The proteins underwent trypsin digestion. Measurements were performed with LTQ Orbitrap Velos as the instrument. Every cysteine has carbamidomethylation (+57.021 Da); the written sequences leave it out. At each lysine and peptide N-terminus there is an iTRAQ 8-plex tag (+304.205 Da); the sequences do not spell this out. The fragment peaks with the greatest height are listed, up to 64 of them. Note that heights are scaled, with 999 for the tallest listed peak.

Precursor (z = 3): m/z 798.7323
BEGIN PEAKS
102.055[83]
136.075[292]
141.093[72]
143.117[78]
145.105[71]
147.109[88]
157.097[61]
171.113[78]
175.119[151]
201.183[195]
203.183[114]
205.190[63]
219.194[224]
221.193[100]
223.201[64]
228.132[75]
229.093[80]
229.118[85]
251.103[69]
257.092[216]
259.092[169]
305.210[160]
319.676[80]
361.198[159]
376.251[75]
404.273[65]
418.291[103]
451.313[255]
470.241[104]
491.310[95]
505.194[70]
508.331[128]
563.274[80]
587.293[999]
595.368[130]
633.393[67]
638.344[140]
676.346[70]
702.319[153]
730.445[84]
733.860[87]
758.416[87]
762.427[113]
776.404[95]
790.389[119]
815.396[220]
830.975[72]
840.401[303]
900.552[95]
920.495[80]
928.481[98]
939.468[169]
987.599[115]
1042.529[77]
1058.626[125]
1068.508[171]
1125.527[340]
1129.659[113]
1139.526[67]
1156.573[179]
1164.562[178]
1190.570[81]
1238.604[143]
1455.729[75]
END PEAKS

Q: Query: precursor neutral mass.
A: Evaluating 3 × (m/z − 1.00728) gives 2393.175 Da.

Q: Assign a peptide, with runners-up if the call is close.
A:
- SVM[+15.9949]SDVEGINNLLDPEWR | 0.99

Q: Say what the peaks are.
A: immonium E = 102.055, GI-CO internal = 143.117, GI internal = 171.113, y(1) = 175.119, IN internal = 228.132, NN internal = 229.093, VE internal = 229.118, tag ion = 305.210, y(2) = 361.198, b(2) = 491.310, y(4) = 587.293, b(3) = 638.344, y(5) = 702.319, b(5)-CH4SO = 776.404, y(6) = 815.396, b(5) = 840.401, y(7) = 928.481, b(6) = 939.468, y(8) = 1042.529, b(7) = 1068.508, b(8) = 1125.527, y(9)-NH3 = 1139.526, y(9) = 1156.573, b(9) = 1238.604, y(12) = 1455.729

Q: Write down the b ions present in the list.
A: b2, b3, b5, b6, b7, b8 and b9.

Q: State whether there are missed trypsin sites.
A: Zero missed sites.

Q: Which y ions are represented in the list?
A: y1, y2, y4, y5, y6, y7, y8, y9 and y12.

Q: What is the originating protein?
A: UDENN domain-containing protein (PHATR_44023, B5Y541), residues 1246 to 1263.